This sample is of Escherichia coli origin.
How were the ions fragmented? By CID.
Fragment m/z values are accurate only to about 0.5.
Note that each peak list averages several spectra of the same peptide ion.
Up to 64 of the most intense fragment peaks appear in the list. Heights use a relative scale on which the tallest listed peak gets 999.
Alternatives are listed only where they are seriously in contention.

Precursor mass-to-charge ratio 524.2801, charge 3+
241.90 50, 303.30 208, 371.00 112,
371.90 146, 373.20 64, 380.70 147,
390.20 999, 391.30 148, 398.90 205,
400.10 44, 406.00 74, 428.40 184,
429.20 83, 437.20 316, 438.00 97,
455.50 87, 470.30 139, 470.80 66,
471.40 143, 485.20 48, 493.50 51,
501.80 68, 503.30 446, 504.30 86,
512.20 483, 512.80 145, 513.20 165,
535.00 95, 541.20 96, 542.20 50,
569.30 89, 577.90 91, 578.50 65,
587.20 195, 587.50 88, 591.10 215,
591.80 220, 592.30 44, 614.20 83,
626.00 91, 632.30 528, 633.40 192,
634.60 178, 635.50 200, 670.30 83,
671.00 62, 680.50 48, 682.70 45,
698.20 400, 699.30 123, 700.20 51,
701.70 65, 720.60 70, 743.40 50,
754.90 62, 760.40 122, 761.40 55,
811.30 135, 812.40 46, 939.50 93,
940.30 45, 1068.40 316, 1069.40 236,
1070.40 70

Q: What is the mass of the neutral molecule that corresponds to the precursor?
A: It is 1569.818 Da, since (m/z − 1.00728) × 3 gives that value.

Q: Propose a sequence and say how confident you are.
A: MGPILGELQELSQR, 0.99

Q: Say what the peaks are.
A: {"y2": 303.30, "y3-NH3": 373.20, "y6++": 380.70, "y3": 390.20, "y3 iso1": 391.30, "y7++": 437.20, "b9++": 470.30, "y4-H2O": 485.20, "y8++": 501.80, "y4": 503.30, "y4 iso1": 504.30, "b5": 512.20, "b10++": 535.00, "a6": 541.20, "b6": 569.30, "y10-H2O++": 577.90, "y10++": 587.20, "b11++": 591.10, "y5-H2O": 614.20, "b12-H2O++": 626.00, "y5": 632.30, "y5 iso1": 633.40, "b7": 698.20, "b7 iso1": 699.30, "y13++": 720.60, "y6": 760.40, "y6 iso1": 761.40, "b8": 811.30, "b8 iso1": 812.40, "b9": 939.50, "b10": 1068.40, "b10 iso1": 1069.40}

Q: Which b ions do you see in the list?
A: b5, b6, b7, b8, b9, b10 and b11.

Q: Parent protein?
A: Uncharacterized protein YgeY (ygeY, P65807), residues 214 to 227.